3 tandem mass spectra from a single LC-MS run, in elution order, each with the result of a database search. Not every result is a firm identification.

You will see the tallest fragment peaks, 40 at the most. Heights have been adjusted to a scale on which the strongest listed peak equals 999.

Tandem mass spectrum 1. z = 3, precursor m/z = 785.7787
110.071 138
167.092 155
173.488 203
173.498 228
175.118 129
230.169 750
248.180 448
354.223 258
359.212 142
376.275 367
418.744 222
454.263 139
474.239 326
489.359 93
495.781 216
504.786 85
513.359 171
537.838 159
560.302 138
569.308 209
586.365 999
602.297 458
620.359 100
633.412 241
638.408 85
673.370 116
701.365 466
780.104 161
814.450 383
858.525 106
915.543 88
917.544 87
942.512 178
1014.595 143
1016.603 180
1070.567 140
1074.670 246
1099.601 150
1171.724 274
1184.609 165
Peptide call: [+229.1629]-EDQVLQQNPPK[+229.1629]FD[-18.0106]K[+229.1629]
Match confidence: strong, 90%
Also possible: none
Monoisotopic mass: 2354.3203 Da
Annotation:
110.071 138 none
167.092 155 none
173.488 203 none
173.498 228 none
175.118 129 none
230.169 750 cleaved tag
248.180 448 none
354.223 258 none
359.212 142 b1
376.275 367 y1
418.744 222 none
454.263 139 none
474.239 326 b2
489.359 93 none
495.781 216 none
504.786 85 none
513.359 171 none
537.838 159 y5++
560.302 138 none
569.308 209 none
586.365 999 y6++
602.297 458 b3
620.359 100 y3
633.412 241 none
638.408 85 none
673.370 116 a4
701.365 466 b4
780.104 161 precursor-NH3+++
814.450 383 b5
858.525 106 none
915.543 88 none
917.544 87 none
942.512 178 b6
1014.595 143 none
1016.603 180 none
1070.567 140 b7
1074.670 246 y5
1099.601 150 none
1171.724 274 y6
1184.609 165 b8

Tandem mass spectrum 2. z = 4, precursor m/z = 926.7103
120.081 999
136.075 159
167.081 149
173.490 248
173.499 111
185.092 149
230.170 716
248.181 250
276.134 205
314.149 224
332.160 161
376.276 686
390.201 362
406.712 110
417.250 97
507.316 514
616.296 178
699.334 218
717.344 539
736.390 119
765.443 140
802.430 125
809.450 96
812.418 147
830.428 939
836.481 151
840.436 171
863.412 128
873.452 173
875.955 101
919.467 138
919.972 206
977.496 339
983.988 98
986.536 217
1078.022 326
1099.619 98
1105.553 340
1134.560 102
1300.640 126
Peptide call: [+229.1629]-C[+57.0215]PETLFQPSFIGMESAGIH[+57.0215]ETTYNSIMK[+229.1629]
Match confidence: weak, 60%
Also possible: other [weak, 40%]
Annotation:
120.081 999 imm. F
136.075 159 imm. Y
167.081 149 internal PS-H2O
173.490 248 none
173.499 111 none
185.092 149 internal PS
230.170 716 cleaved tag
248.181 250 none
276.134 205 internal FQ
314.149 224 internal PSF-H2O
332.160 161 internal PSF
376.276 686 y1
390.201 362 b1
406.712 110 none
417.250 97 none
507.316 514 y2
616.296 178 b3
699.334 218 b4-H2O
717.344 539 b4
736.390 119 none
765.443 140 none
802.430 125 a5
809.450 96 none
812.418 147 b5-H2O
830.428 939 b5
836.481 151 none
840.436 171 y12++
863.412 128 none
873.452 173 none
875.955 101 y13++
919.467 138 y14++
919.972 206 y14++ iso1
977.496 339 b6
983.988 98 y15++
986.536 217 none
1078.022 326 y17++
1099.619 98 none
1105.553 340 b7
1134.560 102 y18++
1300.640 126 none

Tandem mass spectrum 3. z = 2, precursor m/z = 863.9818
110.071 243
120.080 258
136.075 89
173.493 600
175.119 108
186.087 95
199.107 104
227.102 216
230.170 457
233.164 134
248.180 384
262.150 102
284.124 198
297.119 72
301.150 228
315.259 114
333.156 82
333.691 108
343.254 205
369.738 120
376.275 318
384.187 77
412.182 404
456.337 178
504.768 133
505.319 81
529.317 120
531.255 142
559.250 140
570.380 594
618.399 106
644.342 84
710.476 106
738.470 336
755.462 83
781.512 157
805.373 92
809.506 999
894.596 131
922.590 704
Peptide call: [+229.1629]-ILNPAAIPEGQFID
Match confidence: strong, 85%
Also possible: other [very weak, 15%]
Monoisotopic mass: 1725.9504 Da
Peptide ends: one end was not made by the enzyme
Annotation:
110.071 243 none
120.080 258 imm. F
136.075 89 none
173.493 600 none
175.119 108 none
186.087 95 none
199.107 104 none
227.102 216 none
230.170 457 cleaved tag
233.164 134 none
248.180 384 none
262.150 102 none
284.124 198 internal PEG
297.119 72 none
301.150 228 none
315.259 114 a1
333.156 82 internal GQF
333.691 108 none
343.254 205 b1
369.738 120 none
376.275 318 none
384.187 77 none
412.182 404 internal PEGQ
456.337 178 b2
504.768 133 none
505.319 81 none
529.317 120 none
531.255 142 none
559.250 140 internal PEGQF
570.380 594 b3
618.399 106 none
644.342 84 none
710.476 106 a5
738.470 336 b5
755.462 83 none
781.512 157 a6
805.373 92 y7
809.506 999 b6
894.596 131 a7
922.590 704 b7

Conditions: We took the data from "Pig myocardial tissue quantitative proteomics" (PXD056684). The sample was prepared from Sus scrofa domesticus. Experimental condition: strain: Large White; material: myocardial tissue. Protein digestion was performed with trypsin. Tandem mass spectra were obtained on Orbitrap Fusion by means of HCD fragmentation.